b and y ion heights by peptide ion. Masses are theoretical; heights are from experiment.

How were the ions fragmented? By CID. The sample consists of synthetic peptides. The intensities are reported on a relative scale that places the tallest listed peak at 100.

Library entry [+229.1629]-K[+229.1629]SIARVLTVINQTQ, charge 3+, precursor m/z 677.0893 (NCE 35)
* 248.124 (6) "y2"
* 394.276 (1) "b3 2+"
* 429.794 (1) "b4 2+"
* 490.226 (4) "y4"
* 507.845 (2) "b5 2+"
* 557.379 (22) "b6 2+"
* 586.343 (7) "y10 2+"
* 587.428 (5) "b1"
* 603.310 (14) "y5"
* 613.921 (14) "b7 2+"
* 621.862 (9) "y11 2+"
* 664.445 (7) "b8 2+"
* 702.378 (1) "y6"
* 713.979 (41) "b9 2+"
* 770.521 (76) "b10 2+"
* 803.426 (2) "y7"
* 827.543 (58) "b11 2+"
* 891.572 (100) "b12 2+"
* 942.096 (74) "b13 2+"

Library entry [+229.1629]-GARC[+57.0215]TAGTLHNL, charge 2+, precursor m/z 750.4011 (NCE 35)
* 383.204 (6) "y3"
* 496.288 (2) "y4"
* 502.761 (5) "b8 2+"
* 514.330 (2) "b3"
* 559.303 (11) "b9 2+"
* 597.336 (2) "y5"
* 627.832 (51) "b10 2+"
* 654.357 (5) "y6"
* 674.361 (1) "b4"
* 684.854 (100) "b11 2+"
* 725.394 (2) "y7"
* 775.408 (1) "b5"
* 846.445 (3) "b6"
* 903.467 (2) "b7"
* 986.472 (2) "y9"
* 1004.514 (5) "b8"
* 1117.599 (23) "b9"
* 1254.657 (2) "b10"

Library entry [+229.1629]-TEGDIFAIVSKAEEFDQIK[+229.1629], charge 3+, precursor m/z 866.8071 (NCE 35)
* 331.218 (4) "b1"
* 376.276 (100) "y1"
* 440.260 (2) "y5 2+"
* 460.260 (6) "b2"
* 489.360 (44) "y2"
* 517.282 (4) "b3"
* 569.303 (2) "y7 2+"
* 604.822 (6) "y8 2+"
* 617.418 (58) "y3"
* 632.309 (35) "b4"
* 668.869 (10) "y9 2+"
* 695.893 (8) "b11 2+"
* 712.385 (23) "y10 2+"
* 731.411 (33) "b12 2+"
* 732.445 (46) "y4"
* 745.393 (42) "b5"
* 761.919 (23) "y11 2+"
* 795.932 (33) "b13 2+"
* 818.461 (21) "y12 2+"
* 860.454 (4) "b14 2+"
* 879.514 (52) "y5"
* 892.461 (27) "b6"
* 927.514 (10) "y14 2+"
* 933.988 (8) "b15 2+"
* 963.498 (71) "b7"
* 984.056 (10) "y15 2+"
* 991.501 (96) "b16 2+"
* 1008.556 (46) "y6"
* 1055.531 (19) "b17 2+"
* 1070.080 (8) "y17 2+"
* 1076.583 (75) "b8"
* 1112.073 (31) "b18 2+"
* 1134.602 (8) "y18 2+"
* 1137.599 (48) "y7"
* 1175.651 (81) "b9"
* 1208.636 (65) "y8"
* 1262.683 (23) "b10"
* 1336.731 (10) "y9"
* 1390.778 (8) "b11"
* 1423.763 (12) "y10"
* 1522.831 (4) "y11"

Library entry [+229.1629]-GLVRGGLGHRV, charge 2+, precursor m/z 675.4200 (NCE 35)
* 400.276 (2) "b2"
* 499.344 (2) "b3"
* 538.830 (6) "b9 2+"
* 581.352 (4) "y5"
* 616.880 (100) "b10 2+"
* 638.373 (4) "y6"
* 655.445 (6) "b4"
* 695.395 (6) "y7"
* 939.594 (2) "b8"
* 1076.653 (6) "b9"